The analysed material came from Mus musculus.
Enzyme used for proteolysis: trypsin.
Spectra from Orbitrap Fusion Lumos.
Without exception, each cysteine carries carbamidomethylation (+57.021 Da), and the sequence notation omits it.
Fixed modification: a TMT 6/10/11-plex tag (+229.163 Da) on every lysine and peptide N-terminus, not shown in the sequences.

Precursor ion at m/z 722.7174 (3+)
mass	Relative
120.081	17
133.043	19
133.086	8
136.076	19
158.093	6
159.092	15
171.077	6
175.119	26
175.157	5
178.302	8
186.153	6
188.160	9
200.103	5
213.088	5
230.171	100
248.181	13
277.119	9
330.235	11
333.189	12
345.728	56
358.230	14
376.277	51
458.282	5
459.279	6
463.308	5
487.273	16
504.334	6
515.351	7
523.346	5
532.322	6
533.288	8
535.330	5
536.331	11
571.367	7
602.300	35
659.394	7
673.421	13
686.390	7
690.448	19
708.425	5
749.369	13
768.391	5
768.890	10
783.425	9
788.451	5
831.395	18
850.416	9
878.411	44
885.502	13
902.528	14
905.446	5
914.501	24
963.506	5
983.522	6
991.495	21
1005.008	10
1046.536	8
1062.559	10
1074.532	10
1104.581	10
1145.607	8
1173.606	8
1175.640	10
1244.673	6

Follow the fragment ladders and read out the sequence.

The precursor, m/z 722.7174 with charge state 3+, has neutral mass 2165.130 Da.

The y ions, taken from the C-terminus, build up from water plus a proton (19.018):
y1 376.277: +357.259 = K(+229.16)
y? 690.448: +314.171 = residues left unassigned
y? 902.528: +212.080 = a gap that may be D + P (this step gives no order)
y? 1062.559: +160.031 = C(+57.02)
y? 1175.640: +113.081 = L/I
Between the last y ion and the whole peptide (MH+): 990.50 = residues left unassigned

b series, reading in from the N-terminus, initial value a proton (1.007):
b1 358.230: +357.223 = Q with the terminal +229.16
b2 487.273: +129.043 = E
b3 602.300: +115.027 = D
b4 749.369: +147.069 = F
b5 878.411: +129.042 = E
b6 991.495: +113.084 = L/I
b7 1104.581: +113.086 = L/I

Result: QEDFELLC[212.080 Da][314.171 Da]K, incomplete where a mass is shown. L = Leu or Ile.

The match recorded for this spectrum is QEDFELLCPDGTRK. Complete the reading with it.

212.080: PD, 212.080 by calculation
314.171: GTR, 314.170 by calculation
Calculated mass 2165.119 Da; observed 2165.130 Da.

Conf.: 99%
Identified fragments: 120.081 is imm. F; 133.043 is imm. C(cam); 213.088 is internal-PD; 230.171 is intact tag; 277.119 is internal-FE; 330.235 is a1; 345.728 is y4(2+); 358.230 is b1; 376.277 is y1; 459.279 is a2; 487.273 is b2; 515.351 is y2-NH3; 602.300 is b3; 673.421 is y4-NH3; 690.448 is y4; 749.369 is b4; 788.451 is y5-NH3; 850.416 is a5; 878.411 is b5; 885.502 is y6-NH3; 902.528 is y6; 963.506 is a6; 991.495 is b6; 1062.559 is y7; 1104.581 is b7; 1175.640 is y8